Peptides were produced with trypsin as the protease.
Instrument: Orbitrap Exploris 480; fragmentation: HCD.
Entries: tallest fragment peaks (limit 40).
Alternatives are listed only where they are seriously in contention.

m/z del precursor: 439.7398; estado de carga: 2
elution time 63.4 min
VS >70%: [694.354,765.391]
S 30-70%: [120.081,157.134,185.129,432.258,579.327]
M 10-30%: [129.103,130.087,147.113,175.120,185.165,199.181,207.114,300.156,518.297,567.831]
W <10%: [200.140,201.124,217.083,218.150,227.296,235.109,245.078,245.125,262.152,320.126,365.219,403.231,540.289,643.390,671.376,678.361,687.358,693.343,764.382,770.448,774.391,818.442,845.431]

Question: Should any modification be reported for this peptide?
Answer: Nope.

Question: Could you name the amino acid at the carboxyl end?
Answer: Arginine [R].

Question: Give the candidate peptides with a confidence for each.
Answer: LADFGLSR (confidence 95%)

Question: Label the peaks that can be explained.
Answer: y1 (175.120), y2 (262.152), y4 (432.258), y5 (579.327), y6 (694.354), y7 (765.391), b2 (185.129), b3 (300.156), y2-17 (245.125), a2 (157.134), int. LS (201.124), int. DFG (320.126), immonium F (120.081)

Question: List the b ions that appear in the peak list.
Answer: b2 and b3.

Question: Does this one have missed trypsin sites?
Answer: No missed sites.